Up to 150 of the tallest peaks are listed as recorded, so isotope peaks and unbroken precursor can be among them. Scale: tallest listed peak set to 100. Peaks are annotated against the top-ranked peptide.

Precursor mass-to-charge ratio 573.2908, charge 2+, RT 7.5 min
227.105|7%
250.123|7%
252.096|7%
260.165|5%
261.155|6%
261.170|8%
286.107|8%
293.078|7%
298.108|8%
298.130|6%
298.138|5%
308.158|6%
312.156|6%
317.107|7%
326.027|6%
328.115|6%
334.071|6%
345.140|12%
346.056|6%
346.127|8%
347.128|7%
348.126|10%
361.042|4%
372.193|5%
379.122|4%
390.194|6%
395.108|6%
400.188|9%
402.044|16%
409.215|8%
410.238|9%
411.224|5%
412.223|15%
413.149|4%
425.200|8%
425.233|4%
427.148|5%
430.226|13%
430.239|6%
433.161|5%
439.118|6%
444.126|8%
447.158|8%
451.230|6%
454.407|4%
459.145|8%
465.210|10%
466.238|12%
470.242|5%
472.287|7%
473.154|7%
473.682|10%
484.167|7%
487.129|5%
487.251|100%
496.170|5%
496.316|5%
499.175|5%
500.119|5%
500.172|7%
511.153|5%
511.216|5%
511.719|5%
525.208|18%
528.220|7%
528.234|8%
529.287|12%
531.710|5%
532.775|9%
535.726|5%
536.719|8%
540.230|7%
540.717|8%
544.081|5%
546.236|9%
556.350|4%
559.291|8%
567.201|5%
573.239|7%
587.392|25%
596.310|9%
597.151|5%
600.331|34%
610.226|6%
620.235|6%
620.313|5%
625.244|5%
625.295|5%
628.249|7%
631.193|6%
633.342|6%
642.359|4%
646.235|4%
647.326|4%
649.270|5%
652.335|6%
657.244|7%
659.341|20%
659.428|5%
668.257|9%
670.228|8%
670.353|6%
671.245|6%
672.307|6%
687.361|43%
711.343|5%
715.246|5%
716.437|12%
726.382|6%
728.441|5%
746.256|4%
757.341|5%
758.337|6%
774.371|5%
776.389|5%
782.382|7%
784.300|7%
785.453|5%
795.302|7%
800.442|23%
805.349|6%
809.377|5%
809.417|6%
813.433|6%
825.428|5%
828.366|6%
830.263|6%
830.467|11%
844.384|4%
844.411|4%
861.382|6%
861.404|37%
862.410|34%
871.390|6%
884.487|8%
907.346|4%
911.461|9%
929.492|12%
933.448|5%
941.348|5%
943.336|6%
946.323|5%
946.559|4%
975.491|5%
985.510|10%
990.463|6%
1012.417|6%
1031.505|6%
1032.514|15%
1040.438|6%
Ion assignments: 390.194 = y3 | 487.251 = y4 | 600.331 = y5 | 687.361 = y6 | 800.442 = y7 | 929.492 = y8 | 346.127 = b3 | 546.236 = b5 | 372.193 = y3-H2O | 911.461 = y8-H2O | 328.115 = b3-H2O | 528.234 = b5-H2O
First choice: SEELSLPE(cam)GK [uncertain]; SEELSLPEGK(cam) [outside chance]
Measured neutral mass: 1144.567 Da

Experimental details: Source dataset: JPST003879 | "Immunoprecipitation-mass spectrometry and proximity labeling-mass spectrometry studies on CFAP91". The sample was prepared from Mus musculus. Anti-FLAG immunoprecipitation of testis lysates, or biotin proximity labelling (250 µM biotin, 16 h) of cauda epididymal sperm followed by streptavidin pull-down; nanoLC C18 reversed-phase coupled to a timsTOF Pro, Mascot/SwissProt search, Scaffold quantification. Recorded for this sample: method: nanoLC-MS/MS, timsTOF Pro. The sample was digested using trypsin.